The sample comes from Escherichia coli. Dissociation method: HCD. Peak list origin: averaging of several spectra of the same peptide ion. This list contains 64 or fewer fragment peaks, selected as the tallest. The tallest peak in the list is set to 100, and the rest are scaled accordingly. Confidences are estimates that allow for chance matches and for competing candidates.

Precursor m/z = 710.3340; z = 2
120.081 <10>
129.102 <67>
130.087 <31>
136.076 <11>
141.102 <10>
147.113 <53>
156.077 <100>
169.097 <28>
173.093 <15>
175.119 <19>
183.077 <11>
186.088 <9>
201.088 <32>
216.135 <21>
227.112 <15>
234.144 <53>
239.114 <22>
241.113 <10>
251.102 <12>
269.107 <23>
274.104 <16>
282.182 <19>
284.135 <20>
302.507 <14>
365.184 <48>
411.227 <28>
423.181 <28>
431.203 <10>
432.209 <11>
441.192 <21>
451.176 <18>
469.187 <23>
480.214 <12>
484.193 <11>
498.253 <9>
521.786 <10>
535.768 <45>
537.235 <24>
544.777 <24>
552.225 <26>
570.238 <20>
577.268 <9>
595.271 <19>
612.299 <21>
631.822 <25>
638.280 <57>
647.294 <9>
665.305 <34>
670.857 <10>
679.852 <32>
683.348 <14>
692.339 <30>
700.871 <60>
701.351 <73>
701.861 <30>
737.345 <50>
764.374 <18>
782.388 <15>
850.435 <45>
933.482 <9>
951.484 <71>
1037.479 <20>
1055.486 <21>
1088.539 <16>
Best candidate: EAMHTIVTGDMSK
Estimated confidence: 99%
Monoisotopic mass: 1418.6534 Da; Explained intensity: 58%; Cleavages seen: 11 of 12; Residues whose order the peaks leave open: E1-A2
Peaks accounted for: 129.102 = y1-H2O, 130.087 = y1-NH3, 147.113 = y1, 173.093 = a2, 183.077 = b2-H2O, 201.088 = b2, 216.135 = y2-H2O, 234.144 = y2, 239.114 = internal HT, 241.113 = internal MH-CO, 269.107 = internal MH, 274.104 = internal TGD, 365.184 = y3, 441.192 = a4, 451.176 = b4-H2O, 469.187 = b4, 480.214 = y4, 535.768 = y10-H2O^2, 537.235 = y5, 544.777 = y10^2, 552.225 = b5-H2O, 570.238 = b5, 638.280 = y6, 665.305 = b6-H2O, 737.345 = y7, 764.374 = b7-H2O, 782.388 = b7, 850.435 = y8, 933.482 = y9-H2O, 951.484 = y9, 1037.479 = b10-H2O, 1055.486 = b10, 1088.539 = y10